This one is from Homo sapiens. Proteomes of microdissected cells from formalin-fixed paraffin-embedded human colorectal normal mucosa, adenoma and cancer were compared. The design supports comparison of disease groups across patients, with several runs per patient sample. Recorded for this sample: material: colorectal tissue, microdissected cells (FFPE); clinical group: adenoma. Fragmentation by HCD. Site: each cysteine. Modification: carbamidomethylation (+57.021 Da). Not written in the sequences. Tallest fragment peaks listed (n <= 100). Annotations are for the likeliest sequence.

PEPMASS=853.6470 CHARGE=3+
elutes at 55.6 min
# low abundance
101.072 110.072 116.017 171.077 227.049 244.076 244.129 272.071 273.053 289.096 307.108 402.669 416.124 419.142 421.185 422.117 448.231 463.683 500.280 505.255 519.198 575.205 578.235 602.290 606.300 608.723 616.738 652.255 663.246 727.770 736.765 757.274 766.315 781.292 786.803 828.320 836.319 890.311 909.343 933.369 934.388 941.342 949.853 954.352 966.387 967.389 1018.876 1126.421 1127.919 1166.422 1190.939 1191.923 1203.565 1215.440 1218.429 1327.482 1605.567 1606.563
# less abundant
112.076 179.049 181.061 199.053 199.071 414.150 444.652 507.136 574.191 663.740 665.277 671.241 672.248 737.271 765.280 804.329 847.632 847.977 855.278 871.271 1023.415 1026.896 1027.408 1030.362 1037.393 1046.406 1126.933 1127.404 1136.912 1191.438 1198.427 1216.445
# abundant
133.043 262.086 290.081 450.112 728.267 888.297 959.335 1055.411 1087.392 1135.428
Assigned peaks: 179.049: y1 +C; 574.191: y4 +HEE; 671.241: y5 +P; 728.267: y6 +G; 888.297: y7 +C; 444.652: y7(2+); 959.335: y8 +A; 1030.362: y9 +A; 1087.392: y10 +G; 1216.445: y11 +E; 608.723: y11(2+); 1605.567: y14 +TCQ; 949.853: y17(2+) +GHV; 1026.896: y19(2+) +PG; 1135.428: y21(2+) +CG; 290.081: b2 +CE; 450.112: b3 +C; 507.136: b4 +G; 855.278: b8; 954.352: b9 +V; 1055.411: b10 +T; 1215.440: b11 +C; 672.248: b12(2+) +Q; 736.765: b13(2+) +E; 765.280: b14(2+) +G; 836.319: b16(2+) +AA; 1126.421: b21(2+); 1190.939: b22(2+) +E; 1198.427: y11-H2O; 1327.482: y12-NH3; 1046.406: y20-H2O(2+); 1126.933: y21-NH3(2+); 1191.438: y22-NH3(2+); 272.071: b2-H2O; 419.142: b8-H2O(2+); 1037.393: b10-H2O; 519.198: b10-H2O(2+); 663.246: b12-H2O(2+); 663.740: b12-NH3(2+); 727.770: b13-H2O(2+); 133.043: a1; 262.086: a2; 422.117: a3; 1027.408: a10; 847.632: prec-H2O(3+); 847.977: prec-NH3(3+); 289.096: int(CQ); 421.185: int(GPHE); 448.231: int(PGGHV); 101.072: imm(Q); 110.072: imm(H); 1606.563: y14 M+1
Candidates:
1. CECGPGGHVTCQEGAACGPHEEC | 0.99
Modified residues: only the fixed ones; Calculated monoisotopic mass: 2557.9137 Da; Share of listed intensity explained: 74%; Source protein: IgGFc-binding protein (FCGBP, Q9Y6R7); Species: Homo sapiens; Observed mass: 2557.919 Da; Order taken from the database: C1-E2, P5-G6, G7-H8, H20-E21